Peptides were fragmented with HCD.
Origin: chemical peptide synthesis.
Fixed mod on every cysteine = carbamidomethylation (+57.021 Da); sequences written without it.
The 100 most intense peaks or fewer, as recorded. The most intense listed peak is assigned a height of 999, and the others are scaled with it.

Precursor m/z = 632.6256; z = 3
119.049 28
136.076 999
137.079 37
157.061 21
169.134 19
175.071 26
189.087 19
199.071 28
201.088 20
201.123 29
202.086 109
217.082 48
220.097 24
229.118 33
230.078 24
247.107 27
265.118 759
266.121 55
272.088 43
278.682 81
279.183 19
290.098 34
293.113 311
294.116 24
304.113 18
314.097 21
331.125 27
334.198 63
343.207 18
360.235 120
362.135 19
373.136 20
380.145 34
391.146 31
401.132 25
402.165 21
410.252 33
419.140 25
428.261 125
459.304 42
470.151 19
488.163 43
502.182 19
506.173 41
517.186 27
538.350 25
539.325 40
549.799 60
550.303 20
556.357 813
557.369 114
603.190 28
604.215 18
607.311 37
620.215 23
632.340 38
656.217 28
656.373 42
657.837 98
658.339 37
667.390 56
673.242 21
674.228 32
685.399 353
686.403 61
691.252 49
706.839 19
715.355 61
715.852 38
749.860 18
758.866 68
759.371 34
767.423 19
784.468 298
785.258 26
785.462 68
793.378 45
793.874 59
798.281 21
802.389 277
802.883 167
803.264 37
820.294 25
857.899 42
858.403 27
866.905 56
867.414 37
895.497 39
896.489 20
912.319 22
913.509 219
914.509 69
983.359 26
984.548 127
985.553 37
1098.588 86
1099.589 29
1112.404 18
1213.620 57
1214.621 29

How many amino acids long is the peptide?
Length: 17 residues.

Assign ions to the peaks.
360.235  y3
459.304  y4
556.357  y5
278.682  y5++
685.399  y6
343.207  y6++
784.468  y7
913.509  y8
984.548  y9
1098.588  y10
549.799  y10++
1213.620  y11
607.311  y11++
657.837  y12++
715.355  y13++
758.866  y14++
802.389  y15++
866.905  y16++
293.113  b2
380.145  b3
798.281  b7
912.319  b8
983.359  b9
1112.404  b10
539.325  y5-NH3
667.390  y6-H2O
334.198  y6-H2O++
895.497  y8-H2O
896.489  y8-NH3
706.839  y13-NH3++
749.860  y14-H2O++
793.378  y15-H2O++
793.874  y15-NH3++
857.899  y16-H2O++
362.135  b3-H2O
265.118  a2
157.061  internal-SS-H2O
175.071  internal-SS
189.087  internal-ES-CO
199.071  internal-ES-H2O
201.088  internal-AE
201.123  internal-EV-CO
217.082  internal-ES
229.118  internal-EV
230.078  internal-DN
272.088  internal-SSD-H2O
290.098  internal-SSD
304.113  internal-ESS
331.125  internal-TDN
391.146  internal-SSDT
402.165  internal-TDNA
410.252  internal-PVGR
419.140  internal-ESSD
136.076  Y immonium
137.079  Y immonium isotope
266.121  a2 isotope
279.183  y5++ isotope
294.116  b2 isotope
550.303  y10++ isotope
658.339  y12++ isotope
686.403  y6 isotope
715.852  y13++ isotope
759.371  y14++ isotope
858.403  y16-H2O++ isotope
867.414  y16++ isotope
914.509  y8 isotope
985.553  y9 isotope
1099.589  y10 isotope
1214.621  y11 isotope

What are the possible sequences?
YESSDTDNAEVEPVGRK 99%

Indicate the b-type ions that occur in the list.
b2, b3, b7, b8, b9 and b10.